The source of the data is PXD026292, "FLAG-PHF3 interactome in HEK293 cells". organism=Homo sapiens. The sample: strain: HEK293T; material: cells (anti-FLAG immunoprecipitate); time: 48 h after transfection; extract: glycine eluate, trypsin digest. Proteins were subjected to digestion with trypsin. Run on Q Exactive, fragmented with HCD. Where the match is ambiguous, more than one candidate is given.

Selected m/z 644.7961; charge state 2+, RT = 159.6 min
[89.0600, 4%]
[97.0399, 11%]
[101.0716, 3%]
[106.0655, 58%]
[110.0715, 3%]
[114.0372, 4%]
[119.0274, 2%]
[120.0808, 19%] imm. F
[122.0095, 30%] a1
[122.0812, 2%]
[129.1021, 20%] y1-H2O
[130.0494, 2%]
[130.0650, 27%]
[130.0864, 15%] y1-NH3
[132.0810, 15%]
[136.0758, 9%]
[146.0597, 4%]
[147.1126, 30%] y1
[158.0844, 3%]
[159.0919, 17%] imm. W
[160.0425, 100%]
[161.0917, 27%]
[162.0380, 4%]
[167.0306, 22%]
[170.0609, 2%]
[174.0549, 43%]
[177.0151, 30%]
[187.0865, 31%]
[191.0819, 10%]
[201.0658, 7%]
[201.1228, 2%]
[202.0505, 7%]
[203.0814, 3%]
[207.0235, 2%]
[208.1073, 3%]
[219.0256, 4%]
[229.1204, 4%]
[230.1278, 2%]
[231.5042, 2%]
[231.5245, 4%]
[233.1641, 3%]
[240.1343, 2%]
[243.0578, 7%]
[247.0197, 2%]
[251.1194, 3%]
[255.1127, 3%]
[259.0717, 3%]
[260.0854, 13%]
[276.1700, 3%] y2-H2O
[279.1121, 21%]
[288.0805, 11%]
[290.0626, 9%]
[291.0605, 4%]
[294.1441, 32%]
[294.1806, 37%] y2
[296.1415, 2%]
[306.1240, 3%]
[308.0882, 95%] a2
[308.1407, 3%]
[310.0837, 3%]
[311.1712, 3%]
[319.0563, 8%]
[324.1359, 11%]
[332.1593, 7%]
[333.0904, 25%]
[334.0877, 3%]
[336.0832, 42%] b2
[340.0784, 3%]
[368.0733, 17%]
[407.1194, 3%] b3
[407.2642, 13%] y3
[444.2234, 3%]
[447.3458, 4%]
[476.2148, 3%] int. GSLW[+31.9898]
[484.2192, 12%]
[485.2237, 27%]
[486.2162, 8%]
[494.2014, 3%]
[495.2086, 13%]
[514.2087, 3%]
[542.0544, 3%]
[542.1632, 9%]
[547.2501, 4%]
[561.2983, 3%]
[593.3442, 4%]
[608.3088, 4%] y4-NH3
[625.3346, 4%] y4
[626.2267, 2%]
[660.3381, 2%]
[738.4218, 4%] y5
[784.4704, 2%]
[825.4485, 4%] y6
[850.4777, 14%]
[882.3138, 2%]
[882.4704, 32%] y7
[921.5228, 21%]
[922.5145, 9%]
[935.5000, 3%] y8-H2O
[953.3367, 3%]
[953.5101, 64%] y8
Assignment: C[+45.9877]WAGSLW[+31.9898]LFK (prob. 90%)
Calculated monoisotopic mass: 1287.5780 Da | Precursor mass error: -0.3 ppm | Bonds covered: 8 of 9 | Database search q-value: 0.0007 | Protein: Methylosome protein WDR77 (WDR77, Q9BQA1) | Protein's organism: Homo sapiens | Neutral mass: 1287.578 Da